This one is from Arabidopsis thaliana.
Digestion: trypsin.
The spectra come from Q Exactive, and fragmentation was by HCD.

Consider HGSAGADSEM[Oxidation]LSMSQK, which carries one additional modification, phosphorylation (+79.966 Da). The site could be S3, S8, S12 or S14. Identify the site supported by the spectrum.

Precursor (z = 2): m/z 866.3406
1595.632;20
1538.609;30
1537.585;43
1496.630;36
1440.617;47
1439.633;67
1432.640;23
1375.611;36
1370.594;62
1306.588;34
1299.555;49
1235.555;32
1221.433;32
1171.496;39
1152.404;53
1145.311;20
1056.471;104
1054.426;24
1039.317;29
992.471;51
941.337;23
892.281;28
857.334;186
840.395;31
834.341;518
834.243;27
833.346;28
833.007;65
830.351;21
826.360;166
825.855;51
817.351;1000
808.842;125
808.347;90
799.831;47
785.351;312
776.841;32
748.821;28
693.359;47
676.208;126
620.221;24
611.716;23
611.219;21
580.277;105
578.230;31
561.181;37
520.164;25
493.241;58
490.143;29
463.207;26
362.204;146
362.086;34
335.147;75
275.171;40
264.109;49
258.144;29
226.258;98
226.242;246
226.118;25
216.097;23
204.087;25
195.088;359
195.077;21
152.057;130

What is seen for b7 at 676.208, y9 at 1056.471 and y13 at 1370.594 fits S3 and does not fit S8. On the basis of y5 at 580.277, b7 at 676.208 and y9 at 1056.471, the site that fits is S3, not S12. On the basis of y3 at 362.204, y5 at 580.277 and b7 at 676.208, the site that fits is S3, not S14. Answer: S3 (HGS[Phospho]AGADSEM[Oxidation]LSMSQK).

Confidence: 99%
Fragment assignments:
195.088  b2
216.097  internal SQ
258.144  y2-17
264.109  b3-98
275.171  y2
335.147  b4-98
362.086  b3
362.204  y3
463.207  b6-98
490.143  b5
493.241  y4
520.164  b10^2
561.181  b6
578.230  b7-98
580.277  y5
611.219  b12-18^2
611.716  b12-18^2 M+1
620.221  b12^2
676.208  b7
693.359  y6
748.821  y15-98^2
817.351  precursor-98^2
834.341  precursor-64^2
840.395  y7
857.334  precursor-18^2
892.281  b9
941.337  b10-98
992.471  y9-64
1039.317  b10
1054.426  b11-98
1056.471  y9
1152.404  b11
1171.496  y10
1221.433  b12-18
1235.555  y12-64
1299.555  y12
1306.588  y13-64
1370.594  y13
1496.630  y15-98
1537.585  y14